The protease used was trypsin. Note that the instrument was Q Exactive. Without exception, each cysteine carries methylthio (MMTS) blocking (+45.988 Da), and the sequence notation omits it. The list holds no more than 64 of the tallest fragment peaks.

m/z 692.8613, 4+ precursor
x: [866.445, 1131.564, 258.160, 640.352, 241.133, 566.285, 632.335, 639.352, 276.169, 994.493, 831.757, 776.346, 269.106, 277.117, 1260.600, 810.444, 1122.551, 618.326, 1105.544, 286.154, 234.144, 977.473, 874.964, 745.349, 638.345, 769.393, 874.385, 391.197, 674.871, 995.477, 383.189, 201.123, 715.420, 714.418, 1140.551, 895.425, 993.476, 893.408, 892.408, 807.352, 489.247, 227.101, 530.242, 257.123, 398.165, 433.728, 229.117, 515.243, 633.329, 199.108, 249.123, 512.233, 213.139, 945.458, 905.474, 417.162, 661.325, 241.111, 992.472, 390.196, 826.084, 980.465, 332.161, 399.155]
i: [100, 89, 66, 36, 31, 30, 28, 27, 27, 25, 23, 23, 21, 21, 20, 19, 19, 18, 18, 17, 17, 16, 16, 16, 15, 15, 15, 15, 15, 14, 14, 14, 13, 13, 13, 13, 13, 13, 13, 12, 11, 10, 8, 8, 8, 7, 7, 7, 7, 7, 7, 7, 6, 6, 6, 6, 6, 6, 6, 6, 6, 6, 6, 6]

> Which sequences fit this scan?
FKDADESVKEGTILIQQPHGAAQASK (very high, 99%)

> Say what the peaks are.
* 234.144 = y2
* 257.123 = QQ internal
* 258.160 = b2-H2O
* 276.169 = b2
* 391.197 = b3
* 433.728 = y9++
* 489.247 = y10-NH3++
* 618.326 = y12++
* 632.335 = y7
* 674.871 = y13++
* 769.393 = y8
* 810.444 = y16++
* 831.757 = y24+++
* 866.445 = y9
* 874.385 = b8-H2O
* 874.964 = y17++
* 892.408 = b8
* 893.408 = b8 isotope
* 977.473 = y10-NH3
* 994.493 = y10
* 1105.544 = y11-NH3
* 1122.551 = y11

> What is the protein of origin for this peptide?
RING finger protein ETP1 (ETP1, P38748), residues 547 to 572.